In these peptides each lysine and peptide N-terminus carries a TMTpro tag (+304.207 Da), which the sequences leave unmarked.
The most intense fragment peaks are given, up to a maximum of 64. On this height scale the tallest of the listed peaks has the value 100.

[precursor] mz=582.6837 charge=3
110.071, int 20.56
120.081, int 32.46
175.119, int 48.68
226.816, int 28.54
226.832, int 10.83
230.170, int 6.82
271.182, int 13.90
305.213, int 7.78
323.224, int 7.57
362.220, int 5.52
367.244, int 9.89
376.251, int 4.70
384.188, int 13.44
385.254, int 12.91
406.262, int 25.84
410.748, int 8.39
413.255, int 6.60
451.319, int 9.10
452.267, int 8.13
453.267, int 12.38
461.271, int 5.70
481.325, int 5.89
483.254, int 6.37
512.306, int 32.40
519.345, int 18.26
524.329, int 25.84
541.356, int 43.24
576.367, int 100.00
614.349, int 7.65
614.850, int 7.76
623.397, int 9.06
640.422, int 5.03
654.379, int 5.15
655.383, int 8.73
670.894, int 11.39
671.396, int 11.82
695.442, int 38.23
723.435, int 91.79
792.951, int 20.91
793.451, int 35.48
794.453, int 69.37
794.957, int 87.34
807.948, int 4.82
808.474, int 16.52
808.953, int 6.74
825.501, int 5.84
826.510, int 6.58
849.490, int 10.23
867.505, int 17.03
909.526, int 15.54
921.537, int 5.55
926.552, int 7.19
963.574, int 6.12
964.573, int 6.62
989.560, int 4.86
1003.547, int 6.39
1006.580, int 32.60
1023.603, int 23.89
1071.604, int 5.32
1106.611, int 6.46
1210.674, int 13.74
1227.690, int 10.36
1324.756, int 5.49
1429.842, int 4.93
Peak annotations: F immonium 120.08, y1 175.12, y4++ 271.18, tag ion 305.21, internal PLR 367.24, internal PTAN 384.19, b1 406.26, y7++ 413.26, internal PTANV 483.25, y9++ 512.31, b2 519.35, y4-NH3 524.33, y4 541.36, b3 576.37, y11++ 614.35, y11++ 13C 614.85, y5-NH3 623.40, y5 640.42, y12++ 670.89, y12++ 13C 671.40, a4 695.44, b4 723.44, y7-NH3 808.47, y7 825.50, y8-NH3 909.53, b6 921.54, y8 926.55, y9-NH3 1006.58, y9 1023.60, b8 1106.61, y11-NH3 1210.67, y11 1227.69
Putative peptide: TIGFPTANVPLRR
Match confidence: 0.99
Other contenders: n/a
Modifications: only the fixed ones
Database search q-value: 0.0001
Order not fixed by the main ion series: A7-N8, P10-R12

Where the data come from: Digested with trypsin. The experiment used Orbitrap Fusion Lumos as its mass spectrometer.